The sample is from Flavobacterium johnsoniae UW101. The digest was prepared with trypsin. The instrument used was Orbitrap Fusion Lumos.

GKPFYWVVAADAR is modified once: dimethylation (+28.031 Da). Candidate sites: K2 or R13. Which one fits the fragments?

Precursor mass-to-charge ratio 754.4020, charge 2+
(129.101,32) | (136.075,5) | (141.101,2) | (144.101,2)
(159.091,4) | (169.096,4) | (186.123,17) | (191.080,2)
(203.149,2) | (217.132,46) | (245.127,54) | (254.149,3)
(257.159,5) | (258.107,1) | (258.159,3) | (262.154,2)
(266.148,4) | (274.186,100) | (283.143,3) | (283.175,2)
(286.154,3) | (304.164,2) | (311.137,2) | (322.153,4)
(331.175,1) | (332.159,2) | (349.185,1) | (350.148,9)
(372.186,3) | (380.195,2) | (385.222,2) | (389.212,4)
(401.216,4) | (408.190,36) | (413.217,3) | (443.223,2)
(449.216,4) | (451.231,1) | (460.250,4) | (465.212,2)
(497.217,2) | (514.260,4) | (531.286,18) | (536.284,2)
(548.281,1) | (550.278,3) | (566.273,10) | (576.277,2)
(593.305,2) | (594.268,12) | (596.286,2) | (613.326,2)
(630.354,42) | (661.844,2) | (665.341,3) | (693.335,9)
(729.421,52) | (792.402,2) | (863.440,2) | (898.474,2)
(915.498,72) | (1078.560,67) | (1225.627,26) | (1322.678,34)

When tested against y2 at 274.186, y8 at 915.498 and y9 at 1078.560, the placement at R13 holds and the placement at K2 does not. The location is R13: GKPFYWVVAADAR(+28.03).

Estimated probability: 90%
Peak assignments:
  274.186 y2
  915.498 y8
  1078.560 y9
  245.127 internal-PF
  729.421 y7
  217.132 internal-PF-CO
  630.354 y6
  408.190 internal-PFY
  1322.678 y11
  1225.627 y10
  531.286 y5
  186.123 b2
  594.268 internal-PFYW
  350.148 internal-YW
  693.335 internal-PFYWV
  136.075 Imm-Y
  257.159 y2-NH3
  449.216 internal-YWV
  514.260 y5-NH3
  322.153 internal-YW-CO
  460.250 y4
  389.212 y3
  159.091 Imm-W
  169.096 b2-NH3
  266.148 b3-NH3
  283.143 internal-FY-CO
  258.159 internal-WV-CO
  286.154 internal-WV
  372.186 y3-NH3
  413.217 b4-NH3
  792.402 internal-PFYWVV
  497.217 internal-FYW
  311.137 internal-FY
  385.222 internal-WVV
  898.474 y8-NH3
  203.149 y1
  283.175 b3
  661.844 y11^2
  576.277 b5-NH3
  593.305 b5
  596.286 internal-FYWV
  443.223 y4-NH3
  536.284 internal-KPFY
  548.281 internal-YWVV
  258.107 internal-AAD